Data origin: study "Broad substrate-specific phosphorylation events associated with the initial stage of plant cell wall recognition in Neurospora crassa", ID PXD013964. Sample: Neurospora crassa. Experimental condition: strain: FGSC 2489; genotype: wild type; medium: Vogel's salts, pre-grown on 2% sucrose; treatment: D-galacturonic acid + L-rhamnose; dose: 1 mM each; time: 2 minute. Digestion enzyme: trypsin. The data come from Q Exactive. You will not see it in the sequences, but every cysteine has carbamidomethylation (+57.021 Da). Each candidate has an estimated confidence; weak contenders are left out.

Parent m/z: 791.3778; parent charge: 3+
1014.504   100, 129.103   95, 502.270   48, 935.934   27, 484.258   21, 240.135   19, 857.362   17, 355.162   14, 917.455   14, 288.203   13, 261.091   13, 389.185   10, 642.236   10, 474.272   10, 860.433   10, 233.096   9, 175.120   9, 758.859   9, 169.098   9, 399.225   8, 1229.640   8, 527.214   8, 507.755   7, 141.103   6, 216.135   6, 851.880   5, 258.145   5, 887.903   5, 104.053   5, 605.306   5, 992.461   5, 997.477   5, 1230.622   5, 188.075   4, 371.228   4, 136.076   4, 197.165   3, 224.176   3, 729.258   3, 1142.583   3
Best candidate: MEKLPAADGDDSKPGPSAMGELR 0.99
Molecular formula: C98H162N28O36S2
Explained intensity: 72%
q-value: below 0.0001
Taxon: Neurospora crassa
Measured neutral mass: 2371.112 Da
Residues whose order the peaks leave open: M1-E2, P5-A6, A7-D8, G9-D11, P16-A18, G20-E21
What each peak is: Imm-M (104.053), internal PA-CO (141.103), internal PA (169.098), y1 (175.120), internal SK (216.135), a2 (233.096), internal PAA (240.135), internal EK (258.145), b2 (261.091), y2 (288.203), internal PAAD (355.162), internal EKL (371.228), b3 (389.185), y4 (474.272), b4-H2O (484.258), b4 (502.270), y10^2 (507.755), internal PAADGD (527.214), y5 (605.306), y15^2 (758.859), y17^2 (851.880), y8 (860.433), y9 (917.455), y19^2 (935.934), y20^2 (992.461), y10-NH3 (997.477), y10 (1014.504), y11 (1142.583), y12 (1229.640)